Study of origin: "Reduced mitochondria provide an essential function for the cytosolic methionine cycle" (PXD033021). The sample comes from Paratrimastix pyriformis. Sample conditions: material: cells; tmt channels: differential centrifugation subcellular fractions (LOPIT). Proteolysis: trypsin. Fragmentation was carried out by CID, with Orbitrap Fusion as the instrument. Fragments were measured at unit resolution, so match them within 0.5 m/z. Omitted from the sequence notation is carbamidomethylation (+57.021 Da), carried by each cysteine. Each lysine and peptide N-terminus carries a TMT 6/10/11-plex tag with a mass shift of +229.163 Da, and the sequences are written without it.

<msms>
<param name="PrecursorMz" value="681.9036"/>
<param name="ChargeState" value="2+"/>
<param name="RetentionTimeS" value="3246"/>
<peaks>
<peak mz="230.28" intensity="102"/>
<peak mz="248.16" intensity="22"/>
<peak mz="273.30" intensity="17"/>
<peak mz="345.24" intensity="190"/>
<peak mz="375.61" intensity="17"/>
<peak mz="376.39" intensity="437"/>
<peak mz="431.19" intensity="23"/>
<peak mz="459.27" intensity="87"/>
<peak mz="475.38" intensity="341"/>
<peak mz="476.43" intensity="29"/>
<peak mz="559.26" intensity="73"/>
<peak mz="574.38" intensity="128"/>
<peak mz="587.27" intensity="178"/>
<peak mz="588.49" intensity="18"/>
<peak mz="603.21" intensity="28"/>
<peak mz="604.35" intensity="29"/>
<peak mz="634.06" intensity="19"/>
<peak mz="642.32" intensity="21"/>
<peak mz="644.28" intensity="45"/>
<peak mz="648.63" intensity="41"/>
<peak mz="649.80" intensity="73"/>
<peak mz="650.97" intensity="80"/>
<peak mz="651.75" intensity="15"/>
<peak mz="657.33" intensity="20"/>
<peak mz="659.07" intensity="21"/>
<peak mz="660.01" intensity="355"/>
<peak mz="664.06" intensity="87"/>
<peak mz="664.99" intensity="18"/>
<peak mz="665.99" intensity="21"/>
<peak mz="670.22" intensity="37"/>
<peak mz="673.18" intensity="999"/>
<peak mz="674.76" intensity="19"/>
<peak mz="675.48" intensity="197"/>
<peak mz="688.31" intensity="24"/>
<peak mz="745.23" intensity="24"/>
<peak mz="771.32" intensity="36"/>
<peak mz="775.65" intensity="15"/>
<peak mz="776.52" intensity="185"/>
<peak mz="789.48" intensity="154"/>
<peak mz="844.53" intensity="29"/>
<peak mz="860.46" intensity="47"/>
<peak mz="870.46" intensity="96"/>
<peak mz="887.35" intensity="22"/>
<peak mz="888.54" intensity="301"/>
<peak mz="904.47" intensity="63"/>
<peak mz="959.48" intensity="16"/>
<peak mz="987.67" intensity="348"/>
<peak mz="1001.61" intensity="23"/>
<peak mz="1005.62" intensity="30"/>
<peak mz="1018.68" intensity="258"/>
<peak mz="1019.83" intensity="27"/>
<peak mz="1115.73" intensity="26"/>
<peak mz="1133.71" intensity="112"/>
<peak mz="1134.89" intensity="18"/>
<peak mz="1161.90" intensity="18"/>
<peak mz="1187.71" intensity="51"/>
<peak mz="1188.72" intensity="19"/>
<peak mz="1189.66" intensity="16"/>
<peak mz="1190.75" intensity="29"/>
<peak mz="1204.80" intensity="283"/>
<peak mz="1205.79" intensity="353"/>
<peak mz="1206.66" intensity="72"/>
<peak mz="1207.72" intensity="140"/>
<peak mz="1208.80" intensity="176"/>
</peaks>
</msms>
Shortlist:
* DNQTTVVK: firm
Mods: only the fixed ones
Elemental formula: C53[13C]8H105N13[15N]2O19
Theoretical neutral mass: 1361.7920 Da
Mass error: +0.5 ppm
Species: Paratrimastix pyriformis
Precursor neutral mass: 1361.793 Da
Stretches of unproven order: none
Interpreted peaks: 345.24 (b1+), 376.39 (y1+), 431.19 (a2+), 459.27 (b2+), 475.38 (y2+), 476.43 (y2+ M+1), 559.26 (a3+), 574.38 (y3+), 587.27 (b3+), 673.18 (parent-H2O++), 675.48 (y4+), 688.31 (b4+), 771.32 (b5-H2O+), 776.52 (y5+), 789.48 (b5+), 860.46 (a6+), 870.46 (b6-H2O+), 888.54 (b6+), 904.47 (y6+), 987.67 (b7+), 1001.61 (y7-NH3+), 1018.68 (y7+), 1019.83 (y7+ M+1)